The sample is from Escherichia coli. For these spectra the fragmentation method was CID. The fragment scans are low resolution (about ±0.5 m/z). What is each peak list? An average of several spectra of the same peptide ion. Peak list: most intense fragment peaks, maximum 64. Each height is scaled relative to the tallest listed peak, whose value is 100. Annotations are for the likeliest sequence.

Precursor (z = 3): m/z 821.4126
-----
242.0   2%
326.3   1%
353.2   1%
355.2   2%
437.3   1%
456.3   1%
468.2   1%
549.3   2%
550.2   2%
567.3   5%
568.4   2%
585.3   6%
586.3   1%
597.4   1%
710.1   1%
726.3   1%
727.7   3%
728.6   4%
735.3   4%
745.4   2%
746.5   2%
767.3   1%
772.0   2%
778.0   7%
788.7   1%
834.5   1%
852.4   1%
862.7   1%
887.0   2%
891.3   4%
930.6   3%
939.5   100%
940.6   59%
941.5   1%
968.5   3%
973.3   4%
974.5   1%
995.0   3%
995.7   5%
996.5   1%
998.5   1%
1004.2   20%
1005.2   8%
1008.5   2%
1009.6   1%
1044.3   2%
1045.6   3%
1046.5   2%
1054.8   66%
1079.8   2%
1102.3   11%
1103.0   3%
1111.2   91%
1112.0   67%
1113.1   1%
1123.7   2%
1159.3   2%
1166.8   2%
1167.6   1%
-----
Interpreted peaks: y8 973.3, y13(2+) 727.7, y16(2+) +GLR 891.3, y17(2+) +P 939.5, y18(2+) +E 1004.2, y19(2+) +T 1054.8, y20(2+) +L 1111.2, b3 +LQL 355.2, b5 +TE 585.3, b19(2+) 1079.8, y17-H2O(2+) 930.6, y18-H2O(2+) 995.0, y19-H2O(2+) 1045.6, y20-H2O(2+) 1102.3, b5-H2O 567.3, b5-H2O M+1 568.4, b5 M+1 586.3
Top hit: LQLTEPGLRPALEASC(cam)EEYSAK (99%)
Modified residues: carbamidomethylation on C16
Chemical formula: C106H172N28O37S
Intensity explained: 61%
Bond coverage: 8 of 21
Protein's organism: Escherichia coli